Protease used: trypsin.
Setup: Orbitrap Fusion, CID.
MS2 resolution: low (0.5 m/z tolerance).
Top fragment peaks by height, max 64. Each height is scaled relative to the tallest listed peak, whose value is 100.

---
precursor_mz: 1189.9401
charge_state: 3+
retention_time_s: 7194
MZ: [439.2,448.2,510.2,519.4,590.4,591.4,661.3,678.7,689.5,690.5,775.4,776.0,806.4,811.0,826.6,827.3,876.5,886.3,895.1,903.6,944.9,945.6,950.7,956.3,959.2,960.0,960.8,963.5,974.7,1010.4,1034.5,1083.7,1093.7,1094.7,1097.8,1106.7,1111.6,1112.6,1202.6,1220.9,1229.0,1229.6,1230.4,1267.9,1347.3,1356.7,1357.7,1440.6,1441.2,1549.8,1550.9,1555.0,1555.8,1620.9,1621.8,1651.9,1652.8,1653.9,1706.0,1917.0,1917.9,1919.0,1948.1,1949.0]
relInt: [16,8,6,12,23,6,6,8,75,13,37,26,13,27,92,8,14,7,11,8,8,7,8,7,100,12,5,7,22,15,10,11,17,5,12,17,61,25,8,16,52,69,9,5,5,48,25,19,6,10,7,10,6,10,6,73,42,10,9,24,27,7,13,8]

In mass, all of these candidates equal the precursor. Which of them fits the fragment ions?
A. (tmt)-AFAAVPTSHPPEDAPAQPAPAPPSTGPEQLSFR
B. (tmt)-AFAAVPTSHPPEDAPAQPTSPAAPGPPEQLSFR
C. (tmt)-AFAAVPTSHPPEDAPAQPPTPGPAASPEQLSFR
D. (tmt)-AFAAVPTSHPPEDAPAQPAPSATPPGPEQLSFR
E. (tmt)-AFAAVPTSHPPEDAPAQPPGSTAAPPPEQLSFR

(C)

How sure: 99%
Peak labels: {"y7+": 876.5, "y8+ +S": 963.5, "y9+ +A": 1034.5, "y11+ +PA": 1202.6, "y13+ +PG": 1356.7, "y13++": 678.7, "y15+ +PT": 1555.0, "y16+ +P": 1651.9, "y16++": 826.6, "y19+ +PAQ": 1948.1, "y20++ +A": 1010.4, "y24++": 1229.0, "y28++": 1440.6, "b2+ +(tmt)-AF": 448.2, "b3+ +A": 519.4, "b4+ +A": 590.4, "b5+ +V": 689.5, "b9+": 1111.6, "b13+": 1549.8, "b13++": 775.4, "b14+ +A": 1620.9, "b14++": 811.0, "b16++ +PA": 895.1, "b17+ +Q": 1917.0, "b17++": 959.2, "b20++ +PPT": 1106.7, "b24++": 1267.9, "y8-H2O+": 945.6, "b9-H2O+": 1093.7, "b20-H2O++": 1097.8, "y19++ or b8+": 974.7, "b4+ M+1": 591.4, "b5+ M+1": 690.5, "b9-H2O+ M+1": 1094.7, "b9+ M+1": 1112.6, "y13+ M+1": 1357.7, "b13+ M+1": 1550.9, "y15+ M+1": 1555.8, "b14+ M+1": 1621.8, "y16+ M+1": 1652.8, "b17+ M+1": 1917.9, "y19+ M+1": 1949.0}